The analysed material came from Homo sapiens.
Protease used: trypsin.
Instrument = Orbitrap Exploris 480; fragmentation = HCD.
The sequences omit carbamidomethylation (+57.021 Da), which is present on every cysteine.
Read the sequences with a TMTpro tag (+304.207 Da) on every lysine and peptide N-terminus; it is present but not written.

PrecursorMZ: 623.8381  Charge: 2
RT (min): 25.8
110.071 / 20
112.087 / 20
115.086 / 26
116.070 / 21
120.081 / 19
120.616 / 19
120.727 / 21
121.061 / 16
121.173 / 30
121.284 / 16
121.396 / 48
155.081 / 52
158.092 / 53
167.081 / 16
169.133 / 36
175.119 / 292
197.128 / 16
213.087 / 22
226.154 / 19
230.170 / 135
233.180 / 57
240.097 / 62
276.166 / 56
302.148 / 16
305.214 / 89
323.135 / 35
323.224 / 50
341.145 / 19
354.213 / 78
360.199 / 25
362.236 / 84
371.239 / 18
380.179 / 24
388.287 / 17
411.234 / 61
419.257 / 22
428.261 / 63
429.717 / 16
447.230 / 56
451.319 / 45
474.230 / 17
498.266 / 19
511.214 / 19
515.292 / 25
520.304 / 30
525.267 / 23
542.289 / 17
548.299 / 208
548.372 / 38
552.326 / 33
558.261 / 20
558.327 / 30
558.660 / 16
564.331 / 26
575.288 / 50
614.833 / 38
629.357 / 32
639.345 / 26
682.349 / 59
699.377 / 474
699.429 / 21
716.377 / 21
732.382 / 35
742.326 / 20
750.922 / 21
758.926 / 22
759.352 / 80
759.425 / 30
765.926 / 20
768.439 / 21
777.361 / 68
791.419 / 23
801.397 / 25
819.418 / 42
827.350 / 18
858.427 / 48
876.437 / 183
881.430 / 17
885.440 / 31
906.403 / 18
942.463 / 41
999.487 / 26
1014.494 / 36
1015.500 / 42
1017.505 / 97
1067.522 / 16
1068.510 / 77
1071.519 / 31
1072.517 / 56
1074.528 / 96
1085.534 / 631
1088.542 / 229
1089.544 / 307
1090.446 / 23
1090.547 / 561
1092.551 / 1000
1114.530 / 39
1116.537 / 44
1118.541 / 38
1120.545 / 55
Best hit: GGEPSSGPVR (0.99)
Theoretical neutral mass: 1245.6638 Da
Error: -1.7 ppm
Share of listed intensity explained: 28%
Cleavages seen: 7 of 9
Protein match: Cytokine receptor-like factor 1 (CRLF1, O75462)
Taxon: Homo sapiens
Interpreted peaks: {"175.119": "y1", "371.239": "y3", "428.261": "y4", "515.292": "y5", "699.377": "y7", "885.440": "y9", "362.236": "b1", "419.257": "b2", "548.299": "b3", "732.382": "b5", "819.418": "b6", "876.437": "b7", "158.092": "y1-NH3", "354.213": "y3-NH3", "411.234": "y4-NH3", "498.266": "y5-NH3", "682.349": "y7-NH3", "801.397": "b6-H2O", "858.427": "b7-H2O", "520.304": "a3", "791.419": "a6", "614.833": "prec-H2O²⁺", "525.267": "PSSGPV internal", "112.087": "imm. R-NH3", "305.214": "tag ion"}